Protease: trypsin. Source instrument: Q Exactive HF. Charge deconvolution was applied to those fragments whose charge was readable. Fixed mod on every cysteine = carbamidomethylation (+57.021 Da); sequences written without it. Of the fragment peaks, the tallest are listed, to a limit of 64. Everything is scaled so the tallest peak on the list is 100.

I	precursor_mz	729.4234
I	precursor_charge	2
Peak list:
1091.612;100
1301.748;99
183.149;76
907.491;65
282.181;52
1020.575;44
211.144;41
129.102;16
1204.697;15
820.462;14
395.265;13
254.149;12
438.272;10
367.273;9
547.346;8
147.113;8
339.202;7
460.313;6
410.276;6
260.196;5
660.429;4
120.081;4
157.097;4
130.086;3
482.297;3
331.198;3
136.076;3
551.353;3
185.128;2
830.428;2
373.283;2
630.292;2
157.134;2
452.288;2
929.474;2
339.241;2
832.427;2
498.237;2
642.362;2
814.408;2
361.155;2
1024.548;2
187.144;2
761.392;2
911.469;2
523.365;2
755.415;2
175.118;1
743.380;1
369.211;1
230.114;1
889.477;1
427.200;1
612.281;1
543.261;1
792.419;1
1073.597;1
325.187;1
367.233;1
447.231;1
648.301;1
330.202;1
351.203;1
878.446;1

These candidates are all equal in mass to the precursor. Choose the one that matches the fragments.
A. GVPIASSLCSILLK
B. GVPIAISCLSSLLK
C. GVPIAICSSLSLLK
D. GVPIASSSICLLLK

Choice B (GVPIAISCLSSLLK).

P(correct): 99%
Matched peaks: 147.113 = y1 +K | 260.196 = y2 +L | 373.283 = y3 +L | 460.313 = y4 +S | 547.346 = y5 +S | 660.429 = y6 +L | 820.462 = y7 +C | 907.491 = y8 +S | 1020.575 = y9 +I | 1091.612 = y10 +A | 1204.697 = y11 +I | 1301.748 = y12 +P | 157.097 = b2 +GV | 254.149 = b3 +P | 367.233 = b4 +I | 438.272 = b5 +A | 551.353 = b6 +I | 130.086 = y1-NH3 | 889.477 = y8-H2O | 1073.597 = y10-H2O | 129.102 = a2 | 339.241 = a4 | 410.276 = a5 | 157.134 = internal-IA-CO | 183.149 = internal-PI-CO | 185.128 = internal-IA | 211.144 = internal-PI | 282.181 = internal-PIA | 361.155 = internal-ISC | 395.265 = internal-PIAI | 482.297 = internal-PIAIS